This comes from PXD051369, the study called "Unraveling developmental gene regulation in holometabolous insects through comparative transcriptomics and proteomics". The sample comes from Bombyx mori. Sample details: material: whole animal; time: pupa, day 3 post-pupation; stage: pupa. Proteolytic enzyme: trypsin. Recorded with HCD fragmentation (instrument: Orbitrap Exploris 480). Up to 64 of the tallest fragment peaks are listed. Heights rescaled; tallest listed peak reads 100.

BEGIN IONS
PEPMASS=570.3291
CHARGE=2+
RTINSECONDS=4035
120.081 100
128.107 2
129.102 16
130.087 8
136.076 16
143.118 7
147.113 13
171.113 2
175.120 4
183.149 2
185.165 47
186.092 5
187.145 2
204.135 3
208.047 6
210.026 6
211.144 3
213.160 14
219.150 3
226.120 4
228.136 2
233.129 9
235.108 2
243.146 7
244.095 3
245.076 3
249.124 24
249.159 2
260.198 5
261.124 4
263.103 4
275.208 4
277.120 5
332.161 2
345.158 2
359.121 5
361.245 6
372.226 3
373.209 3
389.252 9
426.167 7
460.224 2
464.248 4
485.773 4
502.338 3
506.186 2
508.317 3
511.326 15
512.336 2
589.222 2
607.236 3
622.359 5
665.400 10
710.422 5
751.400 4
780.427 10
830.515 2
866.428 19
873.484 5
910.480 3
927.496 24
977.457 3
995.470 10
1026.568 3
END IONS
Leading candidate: LVFDYINKK
Probability: 99%
Modifications: none | Matched intensity: 60% | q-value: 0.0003 | Stretches of unproven order: none
Peak labels: 120.08 (Imm-F), 129.10 (y1-H2O), 130.09 (y1-NH3), 136.08 (Imm-Y), 147.11 (y1), 185.17 (a2), 213.16 (b2), 228.14 (internal IN), 235.11 (internal FD-CO), 243.15 (internal NK), 263.10 (internal FD), 275.21 (y2), 372.23 (y3-NH3), 389.25 (y3), 426.17 (internal FDY), 464.25 (y7++), 502.34 (y4), 665.40 (y5), 751.40 (b6), 780.43 (y6), 927.50 (y7), 1026.57 (y8)